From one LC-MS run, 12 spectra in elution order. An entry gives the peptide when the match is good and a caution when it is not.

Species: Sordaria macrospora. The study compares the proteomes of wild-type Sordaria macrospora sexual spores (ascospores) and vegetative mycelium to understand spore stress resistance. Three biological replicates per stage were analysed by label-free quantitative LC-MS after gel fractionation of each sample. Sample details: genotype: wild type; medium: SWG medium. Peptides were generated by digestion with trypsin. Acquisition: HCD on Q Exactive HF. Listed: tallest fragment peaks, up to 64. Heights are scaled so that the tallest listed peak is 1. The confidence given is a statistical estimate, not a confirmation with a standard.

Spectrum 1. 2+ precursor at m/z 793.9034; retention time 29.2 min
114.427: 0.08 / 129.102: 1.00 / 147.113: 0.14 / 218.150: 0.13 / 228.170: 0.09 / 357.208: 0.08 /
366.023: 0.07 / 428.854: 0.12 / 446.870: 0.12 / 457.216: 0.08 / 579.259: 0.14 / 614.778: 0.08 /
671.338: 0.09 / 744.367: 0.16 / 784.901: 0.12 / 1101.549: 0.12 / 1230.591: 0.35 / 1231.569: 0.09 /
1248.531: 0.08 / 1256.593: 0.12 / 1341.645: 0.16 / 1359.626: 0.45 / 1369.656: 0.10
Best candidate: VKEEASEYAQVLAK, carrying a sodium ion in place of a proton (+21.982 Da) at an undetermined site
How sure: fairly high, 90%
Observed mass: 1585.792 Da
Peak assignments:
129.102	y(1)-H2O+
147.113	y(1)+
218.150	y(2)+
228.170	b(2)+
357.208	b(3)+
579.259	b(10)++
744.367	y(13)++
784.901	precursor-H2O++
1101.549	y(10)+
1230.591	y(11)+
1256.593	b(11)+
1341.645	y(12)-H2O+
1359.626	y(12)+
1369.656	b(12)+

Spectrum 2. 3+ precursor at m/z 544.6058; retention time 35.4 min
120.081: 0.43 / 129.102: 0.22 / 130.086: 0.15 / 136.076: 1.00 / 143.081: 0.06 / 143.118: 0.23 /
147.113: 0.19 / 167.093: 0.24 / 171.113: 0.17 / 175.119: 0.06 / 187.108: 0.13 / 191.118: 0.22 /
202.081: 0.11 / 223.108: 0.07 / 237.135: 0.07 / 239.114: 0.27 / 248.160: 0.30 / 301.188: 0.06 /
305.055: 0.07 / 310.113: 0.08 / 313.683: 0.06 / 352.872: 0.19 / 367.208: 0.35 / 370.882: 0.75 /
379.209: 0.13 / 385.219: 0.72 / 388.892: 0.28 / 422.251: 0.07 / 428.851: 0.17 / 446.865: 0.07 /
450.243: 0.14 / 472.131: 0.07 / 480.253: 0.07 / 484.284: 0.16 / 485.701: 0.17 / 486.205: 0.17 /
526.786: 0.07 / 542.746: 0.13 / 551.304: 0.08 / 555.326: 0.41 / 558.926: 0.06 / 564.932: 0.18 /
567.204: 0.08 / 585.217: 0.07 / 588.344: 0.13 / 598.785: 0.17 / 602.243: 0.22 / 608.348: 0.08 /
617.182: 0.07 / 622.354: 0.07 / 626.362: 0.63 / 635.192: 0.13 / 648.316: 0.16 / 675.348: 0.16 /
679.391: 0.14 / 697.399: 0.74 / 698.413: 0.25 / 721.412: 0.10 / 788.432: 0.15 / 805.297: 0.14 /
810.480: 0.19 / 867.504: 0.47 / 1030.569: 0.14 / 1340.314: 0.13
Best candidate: LGN[Deamidated]DSNYGLAAAVHTK
How sure: low, 55%
Could also be: LGNDSN[Deamidated]YGLAAAVHTK [low, 40%]
Observed mass: 1630.796 Da
Peak assignments for the leading candidate:
129.102	y(1)-H2O+
130.086	y(1)-NH3+
136.076	imm(Y)
143.081	internal-AA
143.118	a(2)+
147.113	y(1)+
171.113	b(2)+
202.081	internal-SN
237.135	internal-VH
239.114	internal-HT
248.160	y(2)+
313.683	y(6)++
367.208	y(3)-H2O+
379.209	internal-AAVH
385.219	y(3)+
484.284	y(4)+
555.326	y(5)+
585.217	b(6)-NH3+
602.243	b(6)+
608.348	y(6)-H2O+
626.362	y(6)+
679.391	y(7)-H2O+
697.399	y(7)+
805.297	b(8)-NH3+
810.480	y(8)+
867.504	y(9)+
1030.569	y(10)+

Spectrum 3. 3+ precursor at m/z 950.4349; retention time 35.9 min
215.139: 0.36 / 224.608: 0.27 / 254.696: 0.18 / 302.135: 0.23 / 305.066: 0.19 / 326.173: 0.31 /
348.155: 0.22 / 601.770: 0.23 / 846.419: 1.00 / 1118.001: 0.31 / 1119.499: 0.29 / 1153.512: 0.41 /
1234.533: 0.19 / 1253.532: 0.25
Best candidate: EITAEASDNADAGKLEN[Deamidated]GSEPSLEDSAK
How sure: low, 55%
Observed mass: 2848.283 Da
Peak assignments:
215.139	a(2)+
302.135	internal-TAE
326.173	b(3)-H2O+
846.419	y(8)+
1118.001	y(22)++
1119.499	y(11)+
1153.512	y(23)++
1234.533	y(12)+
1253.532	y(25)++

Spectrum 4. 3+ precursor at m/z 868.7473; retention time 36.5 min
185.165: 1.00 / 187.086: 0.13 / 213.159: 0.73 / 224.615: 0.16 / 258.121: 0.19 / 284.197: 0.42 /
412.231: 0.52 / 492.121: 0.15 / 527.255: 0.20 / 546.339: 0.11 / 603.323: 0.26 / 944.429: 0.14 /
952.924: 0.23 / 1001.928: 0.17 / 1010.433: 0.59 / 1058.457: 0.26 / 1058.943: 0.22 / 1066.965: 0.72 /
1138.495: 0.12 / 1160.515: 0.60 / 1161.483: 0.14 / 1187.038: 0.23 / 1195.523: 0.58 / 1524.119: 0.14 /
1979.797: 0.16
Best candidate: IVAWLDENQQATREEYEDHQK isolated at M+2
How sure: fairly high, 90%
Formula: C112H168N32O40
Monoisotopic mass: 2601.2096 Da
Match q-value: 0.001
Observed mass: 2603.220 Da (M+2 peak)
Peak assignments:
185.165	a(2)+
213.159	b(2)+
258.121	internal-AW
284.197	b(3)+
412.231	y(3)+
527.255	y(4)+
952.924	y(15)++
1001.928	y(16)-NH3++
1010.433	y(16)++
1058.457	y(17)-NH3++
1066.965	y(17)++
1187.038	y(19)-NH3++
1195.523	y(19)++

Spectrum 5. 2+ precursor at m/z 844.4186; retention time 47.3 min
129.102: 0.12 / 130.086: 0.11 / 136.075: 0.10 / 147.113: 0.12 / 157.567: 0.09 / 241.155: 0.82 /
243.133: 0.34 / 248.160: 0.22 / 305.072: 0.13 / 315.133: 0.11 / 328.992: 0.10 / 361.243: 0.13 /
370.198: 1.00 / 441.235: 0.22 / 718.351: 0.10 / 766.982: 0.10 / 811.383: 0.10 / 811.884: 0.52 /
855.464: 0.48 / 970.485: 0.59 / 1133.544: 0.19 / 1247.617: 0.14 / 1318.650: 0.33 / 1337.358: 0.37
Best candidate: [Formyl]-VLEANYDGGSHGVLTK
How sure: fairly high, 90%
Formula: C73H114N20O26
Monoisotopic mass: 1686.8213 Da
Precursor mass error: +0.8 ppm
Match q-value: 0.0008
Observed mass: 1686.823 Da
Peak assignments:
129.102	y(1)-H2O+
130.086	y(1)-NH3+
136.075	imm(Y)
147.113	y(1)+
241.155	b(2)+
243.133	internal-LE
248.160	y(2)+
361.243	y(3)+
370.198	b(3)+
441.235	b(4)+
718.351	b(6)+
855.464	y(9)+
970.485	y(10)+
1133.544	y(11)+
1247.617	y(12)+
1318.650	y(13)+

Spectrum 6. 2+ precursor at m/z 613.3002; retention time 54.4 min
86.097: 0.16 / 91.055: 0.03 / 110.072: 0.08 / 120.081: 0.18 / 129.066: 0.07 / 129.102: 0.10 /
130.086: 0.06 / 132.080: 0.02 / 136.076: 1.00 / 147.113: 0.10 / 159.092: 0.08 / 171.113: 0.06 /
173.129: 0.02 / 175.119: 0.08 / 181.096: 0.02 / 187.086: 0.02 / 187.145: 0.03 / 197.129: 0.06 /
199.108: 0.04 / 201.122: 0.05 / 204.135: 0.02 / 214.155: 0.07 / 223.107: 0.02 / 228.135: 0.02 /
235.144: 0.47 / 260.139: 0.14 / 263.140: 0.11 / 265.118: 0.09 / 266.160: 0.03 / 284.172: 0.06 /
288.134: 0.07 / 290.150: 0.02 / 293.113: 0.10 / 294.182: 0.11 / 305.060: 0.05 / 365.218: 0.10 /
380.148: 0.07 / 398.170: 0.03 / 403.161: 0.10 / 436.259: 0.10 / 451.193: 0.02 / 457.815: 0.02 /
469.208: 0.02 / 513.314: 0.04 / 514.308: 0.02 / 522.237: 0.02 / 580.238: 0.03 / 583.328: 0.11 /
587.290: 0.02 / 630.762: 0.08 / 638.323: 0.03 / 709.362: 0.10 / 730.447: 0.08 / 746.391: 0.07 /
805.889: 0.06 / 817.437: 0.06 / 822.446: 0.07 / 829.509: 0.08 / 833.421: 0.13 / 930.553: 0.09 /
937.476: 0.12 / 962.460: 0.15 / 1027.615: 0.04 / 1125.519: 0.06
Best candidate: VYESYFAAFK isolated at M+1
How sure: high, 99%
Formula: C61H81N11O16
Monoisotopic mass: 1223.5863 Da
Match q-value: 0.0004
Observed mass: 1224.586 Da (M+1 peak)
Peak assignments:
120.081	imm(F)
129.102	y(1)-H2O+
130.086	y(1)-NH3+
136.076	imm(Y)
147.113	y(1)+
235.144	a(2)+
263.140	b(2)+
265.118	internal-YE-CO
290.150	internal-FAA
293.113	internal-YE
294.182	y(2)+
365.218	y(3)+
380.148	internal-YES
398.170	internal-SYF
436.259	y(4)+
469.208	internal-SYFA
583.328	y(5)+
746.391	y(6)+
833.421	y(7)+
962.460	y(8)+
1125.519	y(9)+

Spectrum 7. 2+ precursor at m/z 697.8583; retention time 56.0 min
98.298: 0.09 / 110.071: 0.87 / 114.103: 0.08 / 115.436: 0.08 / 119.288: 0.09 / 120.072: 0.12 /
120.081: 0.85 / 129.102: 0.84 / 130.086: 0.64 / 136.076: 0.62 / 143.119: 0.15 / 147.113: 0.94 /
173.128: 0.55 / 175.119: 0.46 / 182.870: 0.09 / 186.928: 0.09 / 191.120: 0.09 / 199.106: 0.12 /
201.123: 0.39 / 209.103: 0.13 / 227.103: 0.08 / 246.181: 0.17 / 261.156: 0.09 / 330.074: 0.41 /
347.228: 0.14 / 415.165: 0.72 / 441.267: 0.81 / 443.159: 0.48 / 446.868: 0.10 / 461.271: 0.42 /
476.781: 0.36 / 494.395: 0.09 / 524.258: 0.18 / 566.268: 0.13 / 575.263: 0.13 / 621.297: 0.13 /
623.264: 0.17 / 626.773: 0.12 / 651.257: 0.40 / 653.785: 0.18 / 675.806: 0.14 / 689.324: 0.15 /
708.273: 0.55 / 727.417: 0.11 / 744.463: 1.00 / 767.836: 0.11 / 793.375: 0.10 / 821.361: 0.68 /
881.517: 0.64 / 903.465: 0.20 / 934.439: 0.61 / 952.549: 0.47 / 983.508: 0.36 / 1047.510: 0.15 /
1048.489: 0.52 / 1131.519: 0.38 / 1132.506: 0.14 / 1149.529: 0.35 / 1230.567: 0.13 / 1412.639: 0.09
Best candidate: C[Pyro-carbamidomethyl]DAIAHGLINTVK
How sure: medium, 70%
Observed mass: 1393.702 Da
Peak assignments:
110.071	imm(H)
129.102	y(1)-H2O+
130.086	y(1)-NH3+
147.113	y(1)+
173.128	internal-TV-CO
201.123	internal-TV
209.103	internal-AH
246.181	y(2)+
330.074	b(3)+
347.228	y(3)+
415.165	a(4)+
441.267	y(8)++
443.159	b(4)+
461.271	y(4)+
476.781	y(9)++
566.268	b(11)-H2O++
575.263	b(11)++
651.257	b(6)+
708.273	b(7)+
744.463	y(7)+
821.361	b(8)+
881.517	y(8)+
934.439	b(9)+
952.549	y(9)+
1048.489	b(10)+
1131.519	b(11)-H2O+
1132.506	b(11)-NH3+
1149.529	b(11)+

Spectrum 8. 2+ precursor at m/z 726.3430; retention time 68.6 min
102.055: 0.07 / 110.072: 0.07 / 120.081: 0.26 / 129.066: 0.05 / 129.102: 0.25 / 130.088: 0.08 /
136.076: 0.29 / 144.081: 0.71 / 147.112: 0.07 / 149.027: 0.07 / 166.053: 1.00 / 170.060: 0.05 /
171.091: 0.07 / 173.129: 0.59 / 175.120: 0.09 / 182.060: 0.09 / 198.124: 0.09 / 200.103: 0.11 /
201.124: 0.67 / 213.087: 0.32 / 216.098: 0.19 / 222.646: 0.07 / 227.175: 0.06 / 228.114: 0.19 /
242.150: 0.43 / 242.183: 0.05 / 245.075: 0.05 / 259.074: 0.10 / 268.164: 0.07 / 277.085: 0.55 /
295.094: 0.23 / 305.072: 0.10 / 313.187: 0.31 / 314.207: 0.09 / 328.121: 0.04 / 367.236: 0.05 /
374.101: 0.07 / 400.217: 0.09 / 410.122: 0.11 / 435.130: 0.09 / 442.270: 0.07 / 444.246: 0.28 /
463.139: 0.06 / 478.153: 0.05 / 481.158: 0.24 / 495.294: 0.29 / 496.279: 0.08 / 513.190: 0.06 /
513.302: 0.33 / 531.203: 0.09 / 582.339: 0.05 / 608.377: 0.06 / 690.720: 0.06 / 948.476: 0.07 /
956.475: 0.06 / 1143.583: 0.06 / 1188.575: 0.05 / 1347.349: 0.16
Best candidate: SIIQALESQADEM[Oxidation] isolated at M+1
How sure: high, 99%
Formula: C59H99N15O25S
Monoisotopic mass: 1449.6657 Da
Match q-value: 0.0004
Observed mass: 1450.671 Da (M+1 peak)
Peak assignments:
102.055	imm(E)
166.053	y(1)+
173.129	a(2)+
200.103	internal-QA
201.124	b(2)+
216.098	internal-SQ
227.175	internal-II
242.150	internal-IQ
245.075	internal-DE
277.085	y(2)-H2O+
295.094	y(2)+
313.187	internal-IQA
314.207	b(3)+
410.122	y(3)+
442.270	b(4)+
481.158	y(4)+
495.294	b(5)-H2O+
496.279	b(5)-NH3+
513.302	b(5)+
608.377	b(6)-H2O+

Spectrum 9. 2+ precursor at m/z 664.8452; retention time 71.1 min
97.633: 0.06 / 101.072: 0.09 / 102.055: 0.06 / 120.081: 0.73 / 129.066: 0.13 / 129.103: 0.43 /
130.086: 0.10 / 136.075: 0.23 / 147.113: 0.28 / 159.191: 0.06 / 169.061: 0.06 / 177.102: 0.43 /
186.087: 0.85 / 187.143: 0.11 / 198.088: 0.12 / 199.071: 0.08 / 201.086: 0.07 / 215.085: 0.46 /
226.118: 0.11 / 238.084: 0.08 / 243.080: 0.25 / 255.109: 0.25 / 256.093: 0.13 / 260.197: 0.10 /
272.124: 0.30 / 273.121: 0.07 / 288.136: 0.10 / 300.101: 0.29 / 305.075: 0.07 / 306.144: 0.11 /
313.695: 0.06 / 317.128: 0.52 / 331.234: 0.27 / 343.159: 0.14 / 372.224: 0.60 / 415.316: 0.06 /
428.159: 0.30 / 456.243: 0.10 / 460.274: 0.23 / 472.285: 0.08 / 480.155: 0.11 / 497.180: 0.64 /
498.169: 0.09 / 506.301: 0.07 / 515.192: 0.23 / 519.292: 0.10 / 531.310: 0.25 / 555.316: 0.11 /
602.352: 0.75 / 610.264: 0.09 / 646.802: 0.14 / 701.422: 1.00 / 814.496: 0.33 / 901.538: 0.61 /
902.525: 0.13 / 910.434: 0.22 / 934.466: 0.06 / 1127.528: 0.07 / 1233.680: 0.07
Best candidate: C[Pyro-carbamidomethyl]VGQSIVAAEALK
How sure: medium, 75%
Observed mass: 1327.676 Da
Peak assignments:
101.072	imm(Q)
102.055	imm(E)
129.103	y(1)-H2O+
130.086	y(1)-NH3+
147.113	y(1)+
186.087	internal-GQ
201.086	internal-AE
215.085	a(2)+
243.080	b(2)+
255.109	internal-GQS-H2O
260.197	y(2)+
272.124	internal-AAE
273.121	internal-GQS
300.101	b(3)+
331.234	y(3)+
343.159	internal-AAEA
428.159	b(4)+
460.274	y(4)+
497.180	b(5)-H2O+
498.169	b(5)-NH3+
506.301	y(10)-H2O++
515.192	b(5)+
531.310	y(5)+
602.352	y(6)+
610.264	b(6)-H2O+
701.422	y(7)+
814.496	y(8)+
901.538	y(9)+

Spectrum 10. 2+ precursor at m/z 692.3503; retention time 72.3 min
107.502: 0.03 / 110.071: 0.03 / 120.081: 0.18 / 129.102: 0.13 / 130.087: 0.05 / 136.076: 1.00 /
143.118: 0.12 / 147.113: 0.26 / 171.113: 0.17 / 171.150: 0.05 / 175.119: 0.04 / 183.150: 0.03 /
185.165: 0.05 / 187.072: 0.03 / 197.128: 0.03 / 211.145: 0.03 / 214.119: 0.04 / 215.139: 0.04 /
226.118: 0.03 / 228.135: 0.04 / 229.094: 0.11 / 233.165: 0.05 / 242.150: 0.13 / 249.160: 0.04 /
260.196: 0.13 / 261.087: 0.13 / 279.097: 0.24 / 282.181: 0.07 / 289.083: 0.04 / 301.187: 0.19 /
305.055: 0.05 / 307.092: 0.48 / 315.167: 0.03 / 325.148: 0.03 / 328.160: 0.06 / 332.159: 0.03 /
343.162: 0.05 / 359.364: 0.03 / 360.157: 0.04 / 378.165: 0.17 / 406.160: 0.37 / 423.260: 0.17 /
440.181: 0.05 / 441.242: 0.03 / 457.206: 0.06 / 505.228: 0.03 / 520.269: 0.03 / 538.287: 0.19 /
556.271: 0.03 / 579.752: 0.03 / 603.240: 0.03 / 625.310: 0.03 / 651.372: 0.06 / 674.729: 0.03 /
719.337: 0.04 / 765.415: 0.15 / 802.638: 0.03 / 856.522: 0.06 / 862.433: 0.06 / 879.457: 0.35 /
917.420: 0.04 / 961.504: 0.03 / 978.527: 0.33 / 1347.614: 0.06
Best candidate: [Formyl]-DYVVNNIDYLK
How sure: fairly high, 90%
Formula: C63H94N14O21
Monoisotopic mass: 1382.6718 Da
Precursor mass error: +10.3 ppm
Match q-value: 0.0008
Observed mass: 1382.686 Da
Peak assignments:
129.102	y(1)-H2O+
130.087	y(1)-NH3+
136.076	imm(Y)
147.113	y(1)+
214.119	internal-VN
228.135	internal-NI
229.094	internal-NN
260.196	y(2)+
279.097	a(2)+
289.083	b(2)-H2O+
307.092	b(2)+
328.160	internal-VNN
343.162	internal-NID
378.165	a(3)+
406.160	b(3)+
423.260	y(3)+
441.242	internal-VNNI
457.206	internal-NNID
505.228	b(4)+
538.287	y(4)+
651.372	y(5)+
765.415	y(6)+
862.433	y(7)-NH3+
879.457	y(7)+
961.504	y(8)-NH3+
978.527	y(8)+

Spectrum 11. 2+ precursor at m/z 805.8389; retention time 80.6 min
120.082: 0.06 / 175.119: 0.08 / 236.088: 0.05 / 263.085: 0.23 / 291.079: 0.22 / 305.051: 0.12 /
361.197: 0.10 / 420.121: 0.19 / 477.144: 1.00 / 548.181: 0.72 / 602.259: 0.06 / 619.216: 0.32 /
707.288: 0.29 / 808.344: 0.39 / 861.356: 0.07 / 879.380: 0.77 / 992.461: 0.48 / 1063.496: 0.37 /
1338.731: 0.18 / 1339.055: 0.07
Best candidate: C[Pyro-carbamidomethyl]FEGAALATGC[Carbamidomethyl]EWR
How sure: medium, 75%
Observed mass: 1609.663 Da
Peak assignments:
120.082	imm(F)
175.119	y(1)+
263.085	a(2)+
291.079	b(2)+
361.197	y(2)+
420.121	b(3)+
477.144	b(4)+
548.181	b(5)+
619.216	b(6)+
707.288	y(5)+
808.344	y(6)+
861.356	y(7)-H2O+
879.380	y(7)+
992.461	y(8)+
1063.496	y(9)+

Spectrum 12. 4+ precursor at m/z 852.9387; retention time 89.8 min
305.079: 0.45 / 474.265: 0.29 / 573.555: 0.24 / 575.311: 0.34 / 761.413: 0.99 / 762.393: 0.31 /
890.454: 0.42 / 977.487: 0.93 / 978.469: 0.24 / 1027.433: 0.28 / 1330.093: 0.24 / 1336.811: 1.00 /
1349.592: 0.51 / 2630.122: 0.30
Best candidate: ATESSIWAEAVKPYLTVIVGDAESESVTDALR isolated at M+1
How sure: low, 60%
Observed mass: 3407.726 Da (M+1 peak)
Peak assignments:
474.265	y(4)+
575.311	y(5)+
761.413	y(7)+
890.454	y(8)+
977.487	y(9)+